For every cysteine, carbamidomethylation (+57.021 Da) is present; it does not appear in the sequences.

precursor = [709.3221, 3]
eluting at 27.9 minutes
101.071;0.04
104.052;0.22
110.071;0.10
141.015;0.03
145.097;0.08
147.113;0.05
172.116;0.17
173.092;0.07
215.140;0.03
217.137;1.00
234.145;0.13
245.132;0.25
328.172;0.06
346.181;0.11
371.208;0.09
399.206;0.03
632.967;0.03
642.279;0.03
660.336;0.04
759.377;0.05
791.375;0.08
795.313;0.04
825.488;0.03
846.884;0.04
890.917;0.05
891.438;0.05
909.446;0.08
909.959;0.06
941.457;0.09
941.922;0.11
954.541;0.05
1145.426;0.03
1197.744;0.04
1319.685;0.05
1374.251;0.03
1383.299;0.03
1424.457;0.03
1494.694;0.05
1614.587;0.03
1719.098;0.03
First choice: MLTAQDM(+15.99)SYDEARNLHSK - 90%
Molecular formula: C87H140N26O32S2 | Theoretical neutral mass: 2124.9568 Da | Error: -5.8 ppm | Bonds covered: 5 of 17 | Taxon: Homo sapiens | Observed mass: 2124.944 Da | Order not fixed by the main ion series: M1-L2, A4-L15
Identified fragments: 101.071 (Q immonium) | 104.052 (M immonium) | 110.071 (H immonium) | 145.097 (int(TA-CO)) | 147.113 (y1+) | 173.092 (int(TA)) | 215.140 (int(LT)) | 217.137 (a2+) | 234.145 (y2+) | 245.132 (b2+) | 328.172 (b3-H2O+) | 346.181 (b3+) | 371.208 (y3+) | 399.206 (b4-H2O+)

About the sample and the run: The sample originates from Homo sapiens. The proteins underwent trypsin digestion. The peptide ions were fragmented by HCD.